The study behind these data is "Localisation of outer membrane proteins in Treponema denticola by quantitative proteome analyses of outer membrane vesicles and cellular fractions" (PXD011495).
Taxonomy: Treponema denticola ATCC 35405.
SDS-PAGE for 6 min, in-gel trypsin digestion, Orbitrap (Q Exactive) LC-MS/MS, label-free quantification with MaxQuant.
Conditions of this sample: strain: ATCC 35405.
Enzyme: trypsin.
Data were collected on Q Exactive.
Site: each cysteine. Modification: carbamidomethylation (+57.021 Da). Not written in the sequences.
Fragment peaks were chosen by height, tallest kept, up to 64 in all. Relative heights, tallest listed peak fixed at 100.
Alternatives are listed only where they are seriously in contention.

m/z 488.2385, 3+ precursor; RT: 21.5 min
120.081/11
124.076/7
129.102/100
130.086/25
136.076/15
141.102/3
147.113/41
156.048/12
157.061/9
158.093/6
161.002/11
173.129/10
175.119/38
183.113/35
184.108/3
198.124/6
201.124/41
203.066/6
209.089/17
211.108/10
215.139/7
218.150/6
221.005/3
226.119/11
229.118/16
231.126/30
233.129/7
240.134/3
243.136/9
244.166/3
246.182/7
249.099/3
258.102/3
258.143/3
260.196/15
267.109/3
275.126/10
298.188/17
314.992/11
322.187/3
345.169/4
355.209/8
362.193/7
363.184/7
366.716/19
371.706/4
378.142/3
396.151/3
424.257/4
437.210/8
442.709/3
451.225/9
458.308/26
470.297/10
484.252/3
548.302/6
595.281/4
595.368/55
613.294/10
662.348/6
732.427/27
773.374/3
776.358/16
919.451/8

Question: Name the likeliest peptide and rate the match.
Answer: EVSDIEQNGKSEK
Confidence: 99%
Next best: none

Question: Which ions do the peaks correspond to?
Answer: 147.113 y1 +K, 363.184 y3 +SE, 548.302 y5 +GK, 662.348 y6 +N, 919.451 y8 +EQ, 229.118 b2 +EV, 129.102 y1-H2O, 130.086 y1-NH3, 258.143 y2-H2O, 773.374 y7-NH3, 451.225 y8-H2O++, 211.108 b2-H2O, 201.124 a2

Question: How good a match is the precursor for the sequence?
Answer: m/z (calc) = 488.2388; error = -0.7 ppm.

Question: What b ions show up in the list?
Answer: b2.

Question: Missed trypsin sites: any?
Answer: 1, on the C-terminal side of K10.